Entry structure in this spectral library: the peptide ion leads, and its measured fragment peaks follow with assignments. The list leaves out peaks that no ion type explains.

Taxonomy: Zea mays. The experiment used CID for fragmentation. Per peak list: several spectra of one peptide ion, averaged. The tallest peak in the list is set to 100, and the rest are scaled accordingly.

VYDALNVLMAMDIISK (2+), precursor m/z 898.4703
234.143 11 y2
378.161 34 b3
449.197 22 b4
460.305 16 y4
463.218 20 int(YDAL)
534.287 14 a5
562.277 37 b5
659.292 22 b6-NH3
676.324 30 b6
677.317 13 b6 isotope
706.373 43 y6
758.355 34 b7-NH3
775.391 84 b7
777.406 58 y7
871.443 14 b8-NH3
908.449 78 y8
1021.534 100 y9
1120.601 28 y10
1234.646 33 y11
Estimated confidence: 99%

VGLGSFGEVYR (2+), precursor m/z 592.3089
437.248 20 y3
505.253 11 y9-H2O++
566.285 18 y4
623.309 42 y5
770.378 39 y6
857.402 22 y7
858.410 23 y7 isotope
914.425 100 y8
1027.508 14 y9
1084.544 45 y10
Estimated confidence: 99%

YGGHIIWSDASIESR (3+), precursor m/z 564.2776
391.187 56 y3
415.166 21 b4
504.270 45 y4
528.246 53 b5
591.300 100 y5
613.338 17 a6
641.330 77 b6
662.335 69 y6
777.363 53 y7
827.409 32 b7
846.386 15 y8-H2O
864.394 42 y8
1029.465 26 b9
1050.467 16 y9
Estimated confidence: 99%